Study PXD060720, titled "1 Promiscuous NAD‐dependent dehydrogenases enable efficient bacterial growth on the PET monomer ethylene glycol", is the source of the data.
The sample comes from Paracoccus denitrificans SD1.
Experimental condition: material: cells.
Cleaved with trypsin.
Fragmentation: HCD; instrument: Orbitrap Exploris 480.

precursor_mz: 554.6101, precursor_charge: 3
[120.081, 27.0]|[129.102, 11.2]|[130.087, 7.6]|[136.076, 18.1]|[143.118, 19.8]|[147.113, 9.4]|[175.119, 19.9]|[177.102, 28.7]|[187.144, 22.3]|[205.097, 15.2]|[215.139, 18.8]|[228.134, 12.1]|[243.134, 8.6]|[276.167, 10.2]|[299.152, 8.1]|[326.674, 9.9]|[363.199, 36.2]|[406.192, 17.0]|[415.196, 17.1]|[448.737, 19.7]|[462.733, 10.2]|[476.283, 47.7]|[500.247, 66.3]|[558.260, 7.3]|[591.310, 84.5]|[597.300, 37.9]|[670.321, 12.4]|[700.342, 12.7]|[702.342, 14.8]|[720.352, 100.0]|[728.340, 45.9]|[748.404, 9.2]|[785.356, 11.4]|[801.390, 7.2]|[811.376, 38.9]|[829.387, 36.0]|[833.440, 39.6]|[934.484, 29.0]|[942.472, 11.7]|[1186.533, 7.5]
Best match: LRDDPMTLEDLSTR
Probability correct: 0.99
Other candidates: none close
Modified residues: none
Formula: C68H116N20O26S
Calculated mass: 1660.8090 Da
Explained intensity: 77%
Bonds covered: 10 of 13
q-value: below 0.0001
Protein match: RNA polymerase sigma factor RpoH (rpoH, A1B464)
Protein positions: 250-263
Species: Paracoccus denitrificans
Neutral mass: 1660.808 Da
Labelled peaks: 175.119 -> y1 | 276.167 -> y2 | 363.199 -> y3 | 476.283 -> y4 | 591.310 -> y5 | 720.352 -> y6 | 833.440 -> y7 | 934.484 -> y8 | 500.247 -> b4 | 597.300 -> b5 | 299.152 -> b5^2 | 728.340 -> b6 | 829.387 -> b7 | 415.196 -> b7^2 | 942.472 -> b8 | 1186.533 -> b10 | 702.342 -> y6-H2O | 811.376 -> b7-H2O | 406.192 -> b7-H2O^2 | 462.733 -> b8-H2O^2 | 700.342 -> a6 | 801.390 -> a7 | 187.144 -> int(TL-CO) | 215.139 -> int(TL) | 243.134 -> int(LE)